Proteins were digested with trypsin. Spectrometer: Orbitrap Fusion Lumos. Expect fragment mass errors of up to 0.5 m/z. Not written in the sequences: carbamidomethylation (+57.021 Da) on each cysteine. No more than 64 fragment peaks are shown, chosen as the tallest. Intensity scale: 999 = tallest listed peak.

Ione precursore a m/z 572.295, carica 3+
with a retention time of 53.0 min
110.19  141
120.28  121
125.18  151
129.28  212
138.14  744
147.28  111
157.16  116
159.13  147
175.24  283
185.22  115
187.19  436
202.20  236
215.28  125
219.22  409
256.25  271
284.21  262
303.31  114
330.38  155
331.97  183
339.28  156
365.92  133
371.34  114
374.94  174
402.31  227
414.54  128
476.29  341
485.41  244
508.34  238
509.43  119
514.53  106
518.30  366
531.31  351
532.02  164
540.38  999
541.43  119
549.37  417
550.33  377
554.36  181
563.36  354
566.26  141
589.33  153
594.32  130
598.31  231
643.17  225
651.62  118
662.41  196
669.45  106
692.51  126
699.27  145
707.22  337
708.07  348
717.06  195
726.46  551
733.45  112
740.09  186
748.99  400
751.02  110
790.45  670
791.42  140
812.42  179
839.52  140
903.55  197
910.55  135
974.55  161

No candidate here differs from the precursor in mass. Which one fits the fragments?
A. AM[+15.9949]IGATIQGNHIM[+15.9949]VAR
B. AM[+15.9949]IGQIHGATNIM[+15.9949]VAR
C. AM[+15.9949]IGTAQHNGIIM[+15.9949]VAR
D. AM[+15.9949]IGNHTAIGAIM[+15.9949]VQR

D, peptide AM[+15.9949]IGNHTAIGAIM[+15.9949]VQR.

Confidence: 99%
Ions assigned:
y1	175.24
y2	303.31
y3	402.31
y4	549.37
y5	662.41
y5²⁺	331.97
y6	733.45
y7	790.45
y8	903.55
y9	974.55
y13²⁺	692.51
y14²⁺	748.99
b2	219.22
b8	812.42
b14²⁺	707.22
y1-H2O	157.16
y4-H2O	531.31
b11-H2O²⁺	518.30
b7²⁺ or b4-H2O	371.34
imm. H	110.19
y7 isotope	791.42